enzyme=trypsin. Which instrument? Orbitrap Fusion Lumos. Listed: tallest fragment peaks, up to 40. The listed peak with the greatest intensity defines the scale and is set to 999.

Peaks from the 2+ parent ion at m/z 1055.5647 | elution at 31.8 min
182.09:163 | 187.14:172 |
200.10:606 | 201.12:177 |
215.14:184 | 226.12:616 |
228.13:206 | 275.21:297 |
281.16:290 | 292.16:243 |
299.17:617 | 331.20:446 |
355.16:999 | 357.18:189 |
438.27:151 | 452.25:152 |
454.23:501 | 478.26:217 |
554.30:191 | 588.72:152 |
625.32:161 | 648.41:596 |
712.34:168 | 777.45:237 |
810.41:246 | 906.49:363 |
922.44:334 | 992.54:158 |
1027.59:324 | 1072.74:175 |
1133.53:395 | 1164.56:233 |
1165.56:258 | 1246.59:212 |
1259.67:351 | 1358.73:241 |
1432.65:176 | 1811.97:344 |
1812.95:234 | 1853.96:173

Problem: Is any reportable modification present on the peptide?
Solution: No.

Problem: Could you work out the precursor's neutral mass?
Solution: 2109.115 Da, where the mass equals 2 times (m/z − 1.00728).

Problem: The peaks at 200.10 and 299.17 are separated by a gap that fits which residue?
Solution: gap=99.07; residue=valine (V); residue mass=99.07

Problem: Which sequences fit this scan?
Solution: QAVPQEVVTMHIEPLYKK (confidence 99%)

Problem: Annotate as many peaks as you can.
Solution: 182.09 b2-H2O | 200.10 b2 | 275.21 y2 | 281.16 b3-H2O | 299.17 b3 | 355.16 PQE internal | 357.18 QEV internal | 438.27 y3 | 454.23 VPQE internal | 648.41 y5 | 777.45 y6 | 906.49 y15^2 | 1027.59 y8 | 1259.67 y10 | 1358.73 y11 | 1811.97 y15

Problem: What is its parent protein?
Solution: PAS/PAC sensor protein (Fjoh_2525, A5FGW8), residues 123 to 140.

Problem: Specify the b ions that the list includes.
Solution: b2 and b3.

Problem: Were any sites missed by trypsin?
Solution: Yes, 1; the enzyme did not cut after K17.

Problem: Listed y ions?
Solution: y2, y3, y5, y6, y8, y10, y11 and y15.